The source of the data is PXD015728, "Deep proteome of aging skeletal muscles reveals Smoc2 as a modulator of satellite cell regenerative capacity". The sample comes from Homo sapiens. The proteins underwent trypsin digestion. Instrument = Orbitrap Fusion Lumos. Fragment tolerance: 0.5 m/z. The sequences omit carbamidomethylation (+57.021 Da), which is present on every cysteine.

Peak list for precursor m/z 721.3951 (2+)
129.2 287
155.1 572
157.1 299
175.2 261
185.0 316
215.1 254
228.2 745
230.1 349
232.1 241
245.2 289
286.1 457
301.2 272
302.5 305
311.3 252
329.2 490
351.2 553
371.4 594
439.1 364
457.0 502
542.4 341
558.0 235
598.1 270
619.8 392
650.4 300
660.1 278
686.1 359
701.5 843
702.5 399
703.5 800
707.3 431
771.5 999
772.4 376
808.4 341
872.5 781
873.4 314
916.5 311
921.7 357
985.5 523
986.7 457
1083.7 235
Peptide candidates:
#1 (carb)-LATQLTGPVM(ox)PVR | 90%
Chemical formula: C62H108N18O19S | Calculated mass: 1440.7759 Da | Mass error: -0.2 ppm | Intensity explained: 37% | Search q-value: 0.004 | Precursor neutral mass: 1440.776 Da
Fragment assignments:
mz,ion
175.2,y1+
371.4,y3+
771.5,y7+
872.5,y8+
985.5,y9+
157.1,b1+
228.2,b2+
329.2,b3+
311.3,b3-H2O+
129.2,a1+
301.2,a3+
772.4,y7+ isotope
873.4,y8+ isotope